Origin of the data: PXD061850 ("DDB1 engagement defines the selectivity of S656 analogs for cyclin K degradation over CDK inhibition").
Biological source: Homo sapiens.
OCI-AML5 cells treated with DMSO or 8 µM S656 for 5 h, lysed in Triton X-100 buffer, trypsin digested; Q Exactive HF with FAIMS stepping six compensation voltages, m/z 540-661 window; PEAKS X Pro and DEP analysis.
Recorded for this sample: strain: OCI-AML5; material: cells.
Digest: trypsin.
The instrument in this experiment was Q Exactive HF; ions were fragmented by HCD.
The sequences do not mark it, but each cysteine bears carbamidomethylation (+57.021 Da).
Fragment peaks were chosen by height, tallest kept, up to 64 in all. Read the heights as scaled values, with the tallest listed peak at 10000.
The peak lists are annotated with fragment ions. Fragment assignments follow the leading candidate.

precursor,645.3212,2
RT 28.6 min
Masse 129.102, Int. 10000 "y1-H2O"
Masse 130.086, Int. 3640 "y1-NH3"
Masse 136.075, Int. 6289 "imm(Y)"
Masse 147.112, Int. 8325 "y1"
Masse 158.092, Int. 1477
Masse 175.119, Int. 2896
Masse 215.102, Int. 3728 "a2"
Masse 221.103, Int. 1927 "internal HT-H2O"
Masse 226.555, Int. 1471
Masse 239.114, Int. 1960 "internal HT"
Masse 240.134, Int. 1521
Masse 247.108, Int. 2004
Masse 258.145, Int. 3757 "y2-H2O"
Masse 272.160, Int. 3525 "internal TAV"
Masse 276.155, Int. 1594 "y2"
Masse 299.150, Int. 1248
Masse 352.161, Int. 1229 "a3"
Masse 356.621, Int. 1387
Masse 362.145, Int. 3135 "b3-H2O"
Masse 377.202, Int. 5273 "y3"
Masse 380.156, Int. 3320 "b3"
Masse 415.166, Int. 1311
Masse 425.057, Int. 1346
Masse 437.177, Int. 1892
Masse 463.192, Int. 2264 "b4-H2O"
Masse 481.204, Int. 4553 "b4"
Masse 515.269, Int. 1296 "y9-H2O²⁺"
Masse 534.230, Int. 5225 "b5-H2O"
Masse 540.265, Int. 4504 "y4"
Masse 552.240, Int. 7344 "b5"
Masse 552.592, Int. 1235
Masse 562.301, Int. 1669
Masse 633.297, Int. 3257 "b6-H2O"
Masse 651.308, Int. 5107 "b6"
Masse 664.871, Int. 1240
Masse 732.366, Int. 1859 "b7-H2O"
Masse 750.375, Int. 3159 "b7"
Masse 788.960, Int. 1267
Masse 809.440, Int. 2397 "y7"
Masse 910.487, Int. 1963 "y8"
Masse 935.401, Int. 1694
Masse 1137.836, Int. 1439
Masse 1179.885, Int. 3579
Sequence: [Delta:H(2)C(2)]-ESHTAVVYTEK 0.90
Modified residues: an acetaldehyde adduct on the N-terminus | Calculated monoisotopic mass: 1288.6299 Da | Protein match: Host cell factor 1 (HCFC1, P51610) | Protein's organism: Homo sapiens | Observed mass: 1288.628 Da | Order not shown by the fragments: E1-H3